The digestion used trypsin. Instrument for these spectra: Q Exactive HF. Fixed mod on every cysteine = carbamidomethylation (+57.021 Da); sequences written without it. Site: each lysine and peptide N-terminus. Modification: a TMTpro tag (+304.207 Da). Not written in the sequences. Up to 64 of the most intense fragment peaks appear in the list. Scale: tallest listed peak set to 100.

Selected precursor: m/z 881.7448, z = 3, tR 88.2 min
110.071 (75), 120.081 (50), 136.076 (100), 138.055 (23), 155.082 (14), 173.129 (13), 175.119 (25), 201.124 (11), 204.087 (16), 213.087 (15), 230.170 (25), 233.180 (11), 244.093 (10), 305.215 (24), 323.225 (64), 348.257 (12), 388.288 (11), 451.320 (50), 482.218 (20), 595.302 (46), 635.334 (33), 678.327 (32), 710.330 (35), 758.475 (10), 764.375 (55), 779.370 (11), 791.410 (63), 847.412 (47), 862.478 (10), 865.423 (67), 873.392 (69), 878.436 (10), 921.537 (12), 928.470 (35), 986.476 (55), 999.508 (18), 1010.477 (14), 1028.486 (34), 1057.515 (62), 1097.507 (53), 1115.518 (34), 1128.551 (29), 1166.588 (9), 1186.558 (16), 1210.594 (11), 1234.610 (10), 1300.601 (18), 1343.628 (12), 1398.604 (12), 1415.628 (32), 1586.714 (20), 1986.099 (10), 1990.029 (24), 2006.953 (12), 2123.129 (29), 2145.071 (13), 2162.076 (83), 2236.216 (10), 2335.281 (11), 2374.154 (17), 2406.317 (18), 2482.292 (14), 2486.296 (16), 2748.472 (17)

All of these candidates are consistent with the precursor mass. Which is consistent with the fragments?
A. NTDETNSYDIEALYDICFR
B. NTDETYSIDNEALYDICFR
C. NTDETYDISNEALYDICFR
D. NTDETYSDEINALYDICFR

Candidate B.

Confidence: high, 99%
Fragment ions:
m/z 120.081: Imm-F
m/z 136.076: Imm-Y
m/z 173.129: internal-SI-CO
m/z 175.119: y(1)
m/z 201.124: internal-SI
m/z 244.093: internal-NE
m/z 305.215: whole tag
m/z 482.218: y(3)
m/z 595.302: y(4)
m/z 635.334: b(3)
m/z 710.330: y(5)
m/z 764.375: b(4)
m/z 847.412: b(5)-H2O
m/z 865.423: b(5)
m/z 873.392: y(6)
m/z 986.476: y(7)
m/z 1010.477: b(6)-H2O
m/z 1028.486: b(6)
m/z 1057.515: y(8)
m/z 1097.507: b(7)-H2O
m/z 1115.518: b(7)
m/z 1186.558: y(9)
m/z 1210.594: b(8)-H2O
m/z 1300.601: y(10)
m/z 1343.628: b(9)
m/z 1398.604: y(11)-NH3
m/z 1415.628: y(11)
m/z 1586.714: b(11)